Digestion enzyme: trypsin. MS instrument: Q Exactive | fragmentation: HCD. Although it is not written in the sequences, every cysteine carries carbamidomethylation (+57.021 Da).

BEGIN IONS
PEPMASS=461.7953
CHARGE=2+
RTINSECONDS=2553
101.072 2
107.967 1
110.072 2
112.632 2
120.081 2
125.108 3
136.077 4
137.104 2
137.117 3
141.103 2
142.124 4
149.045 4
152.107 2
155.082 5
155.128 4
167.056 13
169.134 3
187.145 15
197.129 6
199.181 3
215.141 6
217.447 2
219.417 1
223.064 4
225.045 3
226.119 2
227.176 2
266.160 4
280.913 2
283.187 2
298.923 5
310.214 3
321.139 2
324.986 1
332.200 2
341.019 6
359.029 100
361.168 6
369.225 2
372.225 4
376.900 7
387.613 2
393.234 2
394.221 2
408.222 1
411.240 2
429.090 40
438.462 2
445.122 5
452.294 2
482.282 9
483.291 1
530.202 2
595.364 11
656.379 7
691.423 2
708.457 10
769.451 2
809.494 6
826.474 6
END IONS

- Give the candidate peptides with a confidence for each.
  LTLLAQQK[+8.0142]
Conf.: near certain, 99%

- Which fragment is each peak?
  101.072: Q immonium
137.117: y1-H2O
155.128: y1
187.145: a2
197.129: b2-H2O
215.141: b2
266.160: y2-NH3
283.187: y2
310.214: b3-H2O
393.234: y3-H2O
394.221: y3-NH3
411.240: y3
482.282: y4
595.364: y5
691.423: y6-NH3
708.457: y6
809.494: y7